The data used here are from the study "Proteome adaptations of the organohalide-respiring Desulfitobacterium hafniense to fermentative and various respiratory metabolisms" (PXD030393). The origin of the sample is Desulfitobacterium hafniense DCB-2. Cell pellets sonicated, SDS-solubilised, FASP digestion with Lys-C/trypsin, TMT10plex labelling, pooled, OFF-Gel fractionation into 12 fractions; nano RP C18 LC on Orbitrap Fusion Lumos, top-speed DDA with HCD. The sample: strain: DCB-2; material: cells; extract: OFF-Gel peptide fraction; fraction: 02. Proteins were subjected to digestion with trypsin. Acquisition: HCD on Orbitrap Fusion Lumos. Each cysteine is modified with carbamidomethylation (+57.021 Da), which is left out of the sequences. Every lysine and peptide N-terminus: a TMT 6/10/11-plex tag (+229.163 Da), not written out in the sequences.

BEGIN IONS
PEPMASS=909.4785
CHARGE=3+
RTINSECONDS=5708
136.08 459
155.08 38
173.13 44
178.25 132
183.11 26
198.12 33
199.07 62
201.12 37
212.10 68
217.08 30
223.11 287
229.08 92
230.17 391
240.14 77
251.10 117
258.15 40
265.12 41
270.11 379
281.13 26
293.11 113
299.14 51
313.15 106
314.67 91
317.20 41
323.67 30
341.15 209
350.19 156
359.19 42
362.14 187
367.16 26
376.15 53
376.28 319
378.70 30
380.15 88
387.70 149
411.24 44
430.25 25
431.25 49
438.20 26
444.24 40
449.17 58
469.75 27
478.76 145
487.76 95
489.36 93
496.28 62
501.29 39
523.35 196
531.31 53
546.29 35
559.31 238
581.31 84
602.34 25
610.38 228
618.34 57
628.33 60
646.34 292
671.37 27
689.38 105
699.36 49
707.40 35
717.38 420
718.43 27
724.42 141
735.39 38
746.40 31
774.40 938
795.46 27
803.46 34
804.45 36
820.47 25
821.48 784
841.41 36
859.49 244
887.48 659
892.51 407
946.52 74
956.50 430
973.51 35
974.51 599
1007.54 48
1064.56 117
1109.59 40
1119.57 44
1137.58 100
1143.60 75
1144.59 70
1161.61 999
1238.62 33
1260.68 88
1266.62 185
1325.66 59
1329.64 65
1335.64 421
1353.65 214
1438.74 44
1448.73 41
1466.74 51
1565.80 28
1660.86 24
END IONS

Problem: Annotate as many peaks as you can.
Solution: 376.28 [y1] | 523.35 [y2] | 610.38 [y3] | 724.42 [y4] | 821.48 [y5] | 411.24 [y5 2+] | 892.51 [y6] | 1007.54 [y7] | 1064.56 [y8] | 1161.61 [y9] | 581.31 [y9 2+] | 1260.68 [y10] | 317.20 [b1] | 431.25 [b3] | 559.31 [b4] | 646.34 [b5] | 717.38 [b6] | 774.40 [b7] | 887.48 [b8] | 974.51 [b9] | 1137.58 [b10] | 1266.62 [b11] | 1353.65 [b12] | 1466.74 [b13] | 1565.80 [b14] | 707.40 [y4-NH3] | 803.46 [y5-H2O] | 804.45 [y5-NH3] | 1143.60 [y9-H2O] | 1144.59 [y9-NH3] | 628.33 [b5-H2O] | 699.36 [b6-H2O] | 956.50 [b9-H2O] | 1119.57 [b10-H2O] | 1335.64 [b12-H2O] | 1448.73 [b13-H2O] | 531.31 [a4] | 618.34 [a5] | 689.38 [a6] | 746.40 [a7] | 859.49 [a8] | 946.52 [a9] | 1109.59 [a10] | 1238.62 [a11] | 1325.66 [a12] | 1438.74 [a13] | 155.08 [int PG] | 173.13 [int LS-CO] | 183.11 [int LS-H2O] | 199.07 [int ES-H2O] | 201.12 [int LS] | 212.10 [int PN] | 217.08 [int ES] | 223.11 [int SY-CO] | 240.14 [int GLS-H2O] | 251.10 [int SY] | 258.15 [int GLS] | 265.12 [int YE-CO] | 270.11 [int PGD] | 281.13 [int PNS-H2O] | 293.11 [int YE] | 299.14 [int PNS] | 341.15 [int PGDA] | 362.14 [int SYE-H2O] | 380.15 [int SYE] | 438.20 [int PGDAP] | 136.08 [immonium Y] | 230.17 [cleaved tag]

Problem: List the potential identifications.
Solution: SGGQSAGLSYESIVPGDAPNSFK (almost certain, 99%)

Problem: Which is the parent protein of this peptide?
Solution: Putative zinc-finger domain-containing protein (Dhaf_3163, B8G1D3), residues 329 to 351.